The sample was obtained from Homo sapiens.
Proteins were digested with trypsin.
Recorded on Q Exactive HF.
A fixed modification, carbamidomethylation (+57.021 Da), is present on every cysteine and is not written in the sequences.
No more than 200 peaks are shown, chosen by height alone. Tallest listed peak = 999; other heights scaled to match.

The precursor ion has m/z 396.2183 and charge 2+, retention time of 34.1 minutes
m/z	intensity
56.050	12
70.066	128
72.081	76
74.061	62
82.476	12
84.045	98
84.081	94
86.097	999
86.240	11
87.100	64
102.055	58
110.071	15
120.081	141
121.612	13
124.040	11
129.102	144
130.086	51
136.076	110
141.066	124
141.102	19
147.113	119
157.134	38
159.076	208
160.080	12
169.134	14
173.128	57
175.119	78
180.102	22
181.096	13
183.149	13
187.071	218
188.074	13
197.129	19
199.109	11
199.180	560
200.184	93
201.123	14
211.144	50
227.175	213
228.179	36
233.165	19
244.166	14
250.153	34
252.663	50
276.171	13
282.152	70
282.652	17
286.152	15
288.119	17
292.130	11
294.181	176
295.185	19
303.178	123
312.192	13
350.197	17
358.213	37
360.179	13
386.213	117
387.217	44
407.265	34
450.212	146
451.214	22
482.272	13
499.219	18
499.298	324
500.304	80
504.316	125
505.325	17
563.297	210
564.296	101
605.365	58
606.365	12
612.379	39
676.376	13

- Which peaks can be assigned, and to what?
  86.097 Imm-L/I | 187.071 b2 | 159.076 a2 | 294.181 y2 | 129.102 y1-H2O | 120.081 Imm-F | 70.066 Imm-P | 504.316 y4 | 147.113 y1 | 84.045 Imm-E-H2O | 84.081 Imm-K-NH3 | 87.100 Imm-L/I iso1 | 74.061 Imm-T | 102.055 Imm-E | 605.365 y5 | 130.086 y1-NH3 | 211.144 internal-PL | 252.663 y4^2 | 358.213 internal-PLF | 407.265 y3 | 295.185 y2 iso1 | 288.119 b3 | 312.192 internal-TPL | 183.149 internal-PL-CO | 181.096 internal-TP-H2O | 276.171 y2-H2O | 188.074 b2 iso1 | 606.365 y5 iso1 | 160.080 a2 iso1 | 199.109 internal-TP

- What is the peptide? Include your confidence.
  GETPLFK
ID confidence: 98%